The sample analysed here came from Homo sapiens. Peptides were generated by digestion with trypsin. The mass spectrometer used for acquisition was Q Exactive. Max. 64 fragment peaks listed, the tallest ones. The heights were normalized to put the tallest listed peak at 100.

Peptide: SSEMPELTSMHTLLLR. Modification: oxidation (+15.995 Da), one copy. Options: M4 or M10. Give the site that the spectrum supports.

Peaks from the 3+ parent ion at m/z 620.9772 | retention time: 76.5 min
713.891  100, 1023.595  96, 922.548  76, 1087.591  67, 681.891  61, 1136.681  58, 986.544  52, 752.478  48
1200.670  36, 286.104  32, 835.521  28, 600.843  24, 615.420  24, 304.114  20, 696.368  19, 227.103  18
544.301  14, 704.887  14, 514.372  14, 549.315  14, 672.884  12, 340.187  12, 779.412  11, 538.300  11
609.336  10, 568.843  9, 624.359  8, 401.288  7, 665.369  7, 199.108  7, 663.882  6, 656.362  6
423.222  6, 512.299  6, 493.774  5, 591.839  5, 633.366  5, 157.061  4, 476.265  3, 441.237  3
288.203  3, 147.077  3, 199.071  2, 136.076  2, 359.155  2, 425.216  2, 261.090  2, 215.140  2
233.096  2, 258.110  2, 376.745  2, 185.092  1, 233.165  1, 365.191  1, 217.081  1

Site assignment: M10 (SSEMPELTSM(ox)HTLLLR). When tested against y12(2+) at 713.891, y8 at 986.544 and y9 at 1087.591, the placement at M10 holds and the placement at M4 does not.

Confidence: confident
Fragment assignments:
147.08: a2
157.06: b2-H2O
199.07: int. SE-H2O
199.11: int. PE-CO
215.14: int. LT
217.08: int. SE
227.10: int. PE
233.10: int. EM-CO
261.09: int. EM
286.10: b3-H2O
288.20: y2
304.11: b3
340.19: int. PEL
376.75: y6(2+)
401.29: y3
441.24: int. PELT
493.77: y8(2+)
512.30: y9-CH4SO(2+)
514.37: y4
544.30: y9(2+)
568.84: y10-CH4SO(2+)
591.84: y10-H2O(2+)
600.84: y10(2+)
615.42: y5
633.37: y11-CH4SO(2+)
656.36: y11-H2O(2+)
665.37: y11(2+)
681.89: y12-CH4SO(2+)
704.89: y12-H2O(2+)
713.89: y12(2+)
752.48: y6
779.41: y13(2+)
835.52: y7-CH4SO
922.55: y8-CH4SO
986.54: y8
1023.60: y9-CH4SO
1087.59: y9
1136.68: y10-CH4SO
1200.67: y10